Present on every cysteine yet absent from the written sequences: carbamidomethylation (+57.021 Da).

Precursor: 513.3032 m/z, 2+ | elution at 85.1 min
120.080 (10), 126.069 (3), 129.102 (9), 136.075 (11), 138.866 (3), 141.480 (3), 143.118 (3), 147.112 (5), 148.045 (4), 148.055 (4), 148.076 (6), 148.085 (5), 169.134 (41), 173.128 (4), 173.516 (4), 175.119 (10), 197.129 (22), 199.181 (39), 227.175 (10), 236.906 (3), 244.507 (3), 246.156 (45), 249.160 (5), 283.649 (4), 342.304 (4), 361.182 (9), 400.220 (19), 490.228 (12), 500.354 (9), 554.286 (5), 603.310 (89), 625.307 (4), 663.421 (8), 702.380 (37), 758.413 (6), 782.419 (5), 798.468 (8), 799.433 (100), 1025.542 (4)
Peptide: IIPVIEDAR
Confidence: 70%
Lower-ranked matches: IIPVLEDAR (confidence 25%)
Observed mass: 1024.592 Da
Assigned peaks, assuming the first:
m/z 169.134: int(PV-CO)
m/z 175.119: y1
m/z 197.129: int(PV)
m/z 199.181: a2
m/z 227.175: b2
m/z 246.156: y2
m/z 361.182: y3
m/z 400.220: y7^2
m/z 490.228: y4
m/z 554.286: int(PVIED)
m/z 603.310: y5
m/z 702.380: y6
m/z 799.433: y7

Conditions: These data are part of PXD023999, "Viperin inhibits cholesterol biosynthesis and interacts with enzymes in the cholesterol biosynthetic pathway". Sample from Homo sapiens. Experimental condition: strain: HEK293T; material: cells; genotype: 3x-FLAG empty vector; treatment: anti-FLAG pull-down; extract: anti-FLAG immunoprecipitation. The digest was prepared with trypsin. Instrument = Orbitrap Fusion; fragmentation = HCD.